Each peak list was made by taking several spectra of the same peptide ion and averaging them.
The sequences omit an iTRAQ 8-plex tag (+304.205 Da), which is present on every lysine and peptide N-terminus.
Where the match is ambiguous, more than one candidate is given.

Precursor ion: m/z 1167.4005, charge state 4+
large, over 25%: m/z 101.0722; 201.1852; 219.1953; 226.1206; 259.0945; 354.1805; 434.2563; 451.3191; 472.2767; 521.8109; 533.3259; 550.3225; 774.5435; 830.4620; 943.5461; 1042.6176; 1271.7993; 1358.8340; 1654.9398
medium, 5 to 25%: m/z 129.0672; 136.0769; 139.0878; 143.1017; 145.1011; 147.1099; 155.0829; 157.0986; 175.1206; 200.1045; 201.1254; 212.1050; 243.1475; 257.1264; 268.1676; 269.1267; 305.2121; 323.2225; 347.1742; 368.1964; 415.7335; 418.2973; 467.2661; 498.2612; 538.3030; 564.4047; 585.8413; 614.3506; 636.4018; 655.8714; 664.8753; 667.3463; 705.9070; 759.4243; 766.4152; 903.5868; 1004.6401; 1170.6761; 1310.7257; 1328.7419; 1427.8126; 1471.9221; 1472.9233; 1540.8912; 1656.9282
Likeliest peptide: EVPEAIVGAGTVLNPQQLAEVTEAGAQFAISPGLTEPLLK
Confidence: 90%
Runners-up: n/a
Formula: C196[13C]14H345N51[15N]2O65
Protein: KHG/KDPG aldolase (eda, P0A955)
Location: 63-102
Species: Escherichia coli
Order not fixed by the main ion series: P3-E4, G8-A9, G10-T11, P15-A29, P32-L34, P37-L38
Interpreted peaks: y(1) (451.3191) | y(2) (564.4047) | y(4) (774.5435) | y(5) (903.5868) | y(6) (1004.6401) | y(9) (1271.7993) | y(9) 2+ (636.4018) | y(10) (1358.8340) | y(11) (1471.9221) | b(1) (434.2563) | b(2) (533.3259) | b(4) (759.4243) | b(5) (830.4620) | b(6) (943.5461) | b(7) (1042.6176) | b(9) (1170.6761) | b(11) (1328.7419) | b(12) (1427.8126) | b(13) (1540.8912) | b(14) (1654.9398) | b(11)-H2O (1310.7257) | int GA (129.0672) | int PG (155.0829) | int VG (157.0986) | int AQ (200.1045) | int TV (201.1254) | int NP (212.1050) | int PQ (226.1206) | int QQ (257.1264) | int PGL (268.1676) | int AQF (347.1742) | int PQQ (354.1805) | int PQQL (467.2661) | int PGLTE (498.2612) | int PQQLA (538.3030) | int PQQLAE (667.3463) | imm Q (101.0722) | intact tag (305.2121) | y(11) isotope (1472.9233)

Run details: Source species: Escherichia coli. Dissociation method: HCD.